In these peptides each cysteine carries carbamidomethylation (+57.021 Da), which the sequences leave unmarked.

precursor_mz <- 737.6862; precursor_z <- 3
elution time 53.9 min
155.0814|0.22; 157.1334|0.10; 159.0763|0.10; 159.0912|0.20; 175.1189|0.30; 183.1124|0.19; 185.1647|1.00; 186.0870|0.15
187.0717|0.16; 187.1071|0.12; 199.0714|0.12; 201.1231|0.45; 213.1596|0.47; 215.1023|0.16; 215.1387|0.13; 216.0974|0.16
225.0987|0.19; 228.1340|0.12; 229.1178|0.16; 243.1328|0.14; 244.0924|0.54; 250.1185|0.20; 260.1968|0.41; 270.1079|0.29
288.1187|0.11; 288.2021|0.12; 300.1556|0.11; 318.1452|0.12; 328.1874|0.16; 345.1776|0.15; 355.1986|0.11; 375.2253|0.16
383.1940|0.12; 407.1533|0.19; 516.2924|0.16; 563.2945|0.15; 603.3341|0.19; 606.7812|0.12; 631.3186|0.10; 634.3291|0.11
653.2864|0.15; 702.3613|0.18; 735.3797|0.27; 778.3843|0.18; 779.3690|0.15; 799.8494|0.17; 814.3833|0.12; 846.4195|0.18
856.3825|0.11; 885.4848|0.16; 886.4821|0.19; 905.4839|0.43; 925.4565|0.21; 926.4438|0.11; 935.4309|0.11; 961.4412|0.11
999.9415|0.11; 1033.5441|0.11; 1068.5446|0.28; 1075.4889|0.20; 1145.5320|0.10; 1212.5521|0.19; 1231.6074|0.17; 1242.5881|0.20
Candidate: VLESAIAN[Deamidated]AEHNDGADIDDLK
Confidence: good, 95%
Other possibilities: nothing close
Chemical formula: C92H147N25O38; Matched intensity: 37%; Cleavages seen: 11 of 20; From protein: Large ribosomal subunit protein uL22 (rplV, P61177); Residues: 50-70
Marked peaks: 185.1647 a2 | 213.1596 b2 | 244.0924 internal DGA | 260.1968 y2 | 270.1079 internal ESA-18 | 288.1187 internal ESA | 300.1556 internal IAN[Deamidated] | 375.2253 y3 | 603.3341 y5 | 606.7812 y11^2 | 799.8494 y15^2 | 846.4195 y8 | 856.3825 y16^2 | 935.4309 y18^2 | 961.4412 y9 | 999.9415 y19^2 | 1075.4889 y10 | 1212.5521 y11

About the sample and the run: The sample was obtained from Escherichia coli. The proteins underwent trypsin digestion. Instrument: Q Exactive (fragmentation by HCD).